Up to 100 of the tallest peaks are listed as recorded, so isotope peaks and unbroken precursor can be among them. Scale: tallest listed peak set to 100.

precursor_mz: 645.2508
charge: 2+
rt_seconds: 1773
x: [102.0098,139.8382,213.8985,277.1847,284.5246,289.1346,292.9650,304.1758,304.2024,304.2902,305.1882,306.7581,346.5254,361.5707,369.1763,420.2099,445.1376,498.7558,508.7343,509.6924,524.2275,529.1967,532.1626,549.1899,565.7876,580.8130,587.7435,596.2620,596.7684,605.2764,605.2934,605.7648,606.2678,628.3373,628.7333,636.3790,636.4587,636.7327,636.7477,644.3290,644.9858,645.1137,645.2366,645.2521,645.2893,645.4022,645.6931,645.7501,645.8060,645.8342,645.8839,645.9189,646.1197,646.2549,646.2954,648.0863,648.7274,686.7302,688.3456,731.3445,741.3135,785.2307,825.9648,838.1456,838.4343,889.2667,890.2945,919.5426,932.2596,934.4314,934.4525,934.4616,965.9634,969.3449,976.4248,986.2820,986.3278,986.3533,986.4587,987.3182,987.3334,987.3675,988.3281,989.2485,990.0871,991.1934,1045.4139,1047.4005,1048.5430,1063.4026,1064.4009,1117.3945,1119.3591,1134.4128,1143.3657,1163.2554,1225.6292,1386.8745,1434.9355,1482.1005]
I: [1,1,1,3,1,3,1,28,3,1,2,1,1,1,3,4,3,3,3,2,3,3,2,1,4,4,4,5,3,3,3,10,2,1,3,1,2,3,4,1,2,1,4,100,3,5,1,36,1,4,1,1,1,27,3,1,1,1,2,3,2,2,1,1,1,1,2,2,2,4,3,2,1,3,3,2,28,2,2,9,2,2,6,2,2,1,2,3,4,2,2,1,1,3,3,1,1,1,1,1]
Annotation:
| m/z | ion |
|---|---|
| 289.1346 | y2-NH3 |
| 304.1758 | b2 |
| 445.1376 | y5^2 |
| 532.1626 | y3-NH3 |
| 549.1899 | y3 |
| 596.2620 | p-H3PO4^2 |
| 596.7684 | p-H3PO4^2+i |
| 636.7327 | p-NH3^2 |
| 645.2521 | p^2 |
| 741.3135 | b5 |
| 889.2667 | y5 |
| 986.3278 | y6 |
Likeliest peptide: RFPPY(ph)Y(ph)MR (85%)
Share of listed intensity explained: 42%
Bond coverage: 3 of 7
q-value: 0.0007
Taxon: Homo sapiens
Neutral mass: 1288.487 Da
Stretches of unproven order: R1-F2, P4-Y5, Y6-R8

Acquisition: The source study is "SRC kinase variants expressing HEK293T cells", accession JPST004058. Sample source (organism): Homo sapiens. Digest: trypsin.